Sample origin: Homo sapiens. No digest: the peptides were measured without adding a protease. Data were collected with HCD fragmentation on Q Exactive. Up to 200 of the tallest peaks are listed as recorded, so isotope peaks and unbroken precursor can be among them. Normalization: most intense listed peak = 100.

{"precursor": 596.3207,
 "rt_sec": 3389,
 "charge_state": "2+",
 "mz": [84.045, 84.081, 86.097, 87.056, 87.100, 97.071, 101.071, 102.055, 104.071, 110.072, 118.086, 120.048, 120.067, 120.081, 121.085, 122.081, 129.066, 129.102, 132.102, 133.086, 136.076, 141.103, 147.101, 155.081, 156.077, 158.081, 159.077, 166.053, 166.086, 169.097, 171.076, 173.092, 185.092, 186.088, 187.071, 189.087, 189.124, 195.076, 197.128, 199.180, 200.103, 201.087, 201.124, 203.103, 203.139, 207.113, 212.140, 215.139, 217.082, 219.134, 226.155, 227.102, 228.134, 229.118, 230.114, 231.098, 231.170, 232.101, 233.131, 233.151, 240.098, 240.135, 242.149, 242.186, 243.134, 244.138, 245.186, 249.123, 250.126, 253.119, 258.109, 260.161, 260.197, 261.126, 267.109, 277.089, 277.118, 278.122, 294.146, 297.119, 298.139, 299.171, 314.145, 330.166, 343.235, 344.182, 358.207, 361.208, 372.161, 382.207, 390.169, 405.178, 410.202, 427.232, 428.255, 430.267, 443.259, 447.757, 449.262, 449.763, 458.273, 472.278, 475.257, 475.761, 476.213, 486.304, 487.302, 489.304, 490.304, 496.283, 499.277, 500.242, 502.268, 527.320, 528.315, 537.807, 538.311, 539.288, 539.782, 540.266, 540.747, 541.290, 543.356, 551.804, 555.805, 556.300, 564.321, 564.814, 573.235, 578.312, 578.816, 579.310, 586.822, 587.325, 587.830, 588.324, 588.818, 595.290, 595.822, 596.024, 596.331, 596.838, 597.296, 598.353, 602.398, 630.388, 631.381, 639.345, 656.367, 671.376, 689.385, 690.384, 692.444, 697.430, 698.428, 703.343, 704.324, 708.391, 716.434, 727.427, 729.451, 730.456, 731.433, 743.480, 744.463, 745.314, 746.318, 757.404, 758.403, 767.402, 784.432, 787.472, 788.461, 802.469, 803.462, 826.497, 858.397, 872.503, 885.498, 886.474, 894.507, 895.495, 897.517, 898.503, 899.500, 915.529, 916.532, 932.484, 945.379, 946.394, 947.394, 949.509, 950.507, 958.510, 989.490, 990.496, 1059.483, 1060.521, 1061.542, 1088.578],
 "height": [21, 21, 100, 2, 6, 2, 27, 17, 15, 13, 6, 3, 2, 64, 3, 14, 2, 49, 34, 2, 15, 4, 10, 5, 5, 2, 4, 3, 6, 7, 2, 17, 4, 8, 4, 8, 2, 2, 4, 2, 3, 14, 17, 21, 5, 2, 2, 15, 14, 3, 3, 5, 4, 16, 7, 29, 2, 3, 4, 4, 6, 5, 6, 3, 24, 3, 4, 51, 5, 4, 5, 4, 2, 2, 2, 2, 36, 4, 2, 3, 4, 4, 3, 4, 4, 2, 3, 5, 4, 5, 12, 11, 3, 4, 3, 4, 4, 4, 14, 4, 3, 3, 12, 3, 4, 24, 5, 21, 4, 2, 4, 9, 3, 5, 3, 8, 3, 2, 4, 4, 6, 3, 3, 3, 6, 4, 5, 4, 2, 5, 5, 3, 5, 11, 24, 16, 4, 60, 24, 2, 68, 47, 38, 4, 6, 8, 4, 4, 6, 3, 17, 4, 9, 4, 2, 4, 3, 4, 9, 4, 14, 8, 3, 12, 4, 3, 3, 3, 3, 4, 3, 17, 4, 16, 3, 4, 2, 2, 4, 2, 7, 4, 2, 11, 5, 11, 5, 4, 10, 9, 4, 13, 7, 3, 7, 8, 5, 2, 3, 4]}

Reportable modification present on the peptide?
Modifications to report: none.

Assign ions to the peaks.
mz,ion
132.10,y1 +L
260.16,y2 +Q
361.21,y3 +T
489.30,y4 +K
716.43,y6 +NI
787.47,y7 +A
915.53,y8 +Q
458.27,y8^2
277.12,b2 +FE
405.18,b3 +Q
476.21,b4 +A
703.34,b6 +NI
932.48,b8 +KT
242.15,y2-H2O
243.13,y2-NH3
344.18,y3-NH3
472.28,y4-NH3
897.52,y8-H2O
898.50,y8-NH3
449.26,y8-H2O^2
573.24,b5-NH3
249.12,a2
587.33,precursor-H2O^2
299.17,int. ANI
314.15,int. QAN
343.24,int. IKT
358.21,int. KTQ
427.23,int. QANI
84.05,immonium E-H2O
84.08,immonium K-NH3
86.10,immonium L/I
87.06,immonium N
101.07,immonium Q
102.06,immonium E
120.08,immonium F
87.10,immonium L/I isotope
121.09,immonium F isotope
244.14,y2-NH3 isotope
250.13,a2 isotope
278.12,b2 isotope
449.76,y8-H2O^2 isotope
490.30,y4 isotope
899.50,y8-NH3 isotope
916.53,y8 isotope

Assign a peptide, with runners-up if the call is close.
FEQANIKTQL
Assignment confidence: confident, 99%
Also possible: n/a

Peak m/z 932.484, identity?
The ion b8 gives the peak at m/z 932.484; it corresponds to the first 8 residues (FEQANIKT), charge 1+.

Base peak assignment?
The m/z 86.097 peak is immonium L/I, meaning the immonium ion of leucine or isoleucine.

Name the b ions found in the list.
b2, b3, b4, b6 and b8.

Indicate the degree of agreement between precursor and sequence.
Since the calculated m/z is 596.3220, the error works out to -2.3 ppm.